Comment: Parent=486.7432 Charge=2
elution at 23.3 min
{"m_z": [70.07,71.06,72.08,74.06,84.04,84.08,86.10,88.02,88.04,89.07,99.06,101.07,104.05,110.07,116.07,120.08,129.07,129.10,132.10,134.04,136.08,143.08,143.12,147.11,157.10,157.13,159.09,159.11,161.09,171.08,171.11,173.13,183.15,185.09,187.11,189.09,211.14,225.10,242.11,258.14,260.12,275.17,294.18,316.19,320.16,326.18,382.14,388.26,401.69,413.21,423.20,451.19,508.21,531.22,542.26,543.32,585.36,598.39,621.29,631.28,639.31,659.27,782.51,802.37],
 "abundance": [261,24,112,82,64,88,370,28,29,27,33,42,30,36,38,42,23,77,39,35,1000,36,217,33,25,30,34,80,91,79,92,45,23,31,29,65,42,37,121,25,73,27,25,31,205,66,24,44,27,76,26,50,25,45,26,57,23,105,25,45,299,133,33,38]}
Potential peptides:
1. GLYPESHGI (firm)
Chemical formula: C44H65N11O14
Error: +0.6 ppm
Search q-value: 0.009
Assignments: 70.07 (Imm-P), 84.04 (Imm-E-H2O), 86.10 (Imm-L/I), 110.07 (Imm-H), 132.10 (y1), 136.08 (Imm-Y), 143.12 (a2), 171.11 (b2), 225.10 (internal SH), 320.16 (y6^2), 326.18 (y3), 401.69 (y7^2), 413.21 (y4), 451.19 (internal PESH), 508.21 (internal PESHG), 542.26 (y5), 621.29 (y6-H2O), 639.31 (y6), 802.37 (y7)

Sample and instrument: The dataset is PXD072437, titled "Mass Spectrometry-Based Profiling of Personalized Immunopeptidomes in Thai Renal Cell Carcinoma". Sample source (organism): Homo sapiens. Immunopeptidomes of renal cell carcinoma tumours from 13 patients were profiled to find tumour-specific HLA class I ligands and neoantigens. Patient exome sequencing gave personalised protein databases. Peptides were identified by database search and de novo sequencing, and each tumour's peptides were fractionated and run as a fraction series. The sample: material: kidney tumour tissue; clinical group: renal cell carcinoma; extract: HLA class I immunopeptides (W6/32 immunoprecipitation); fraction: 2. Digestion: none; peptides measured without protease treatment. The peptides were measured on Q Exactive HF.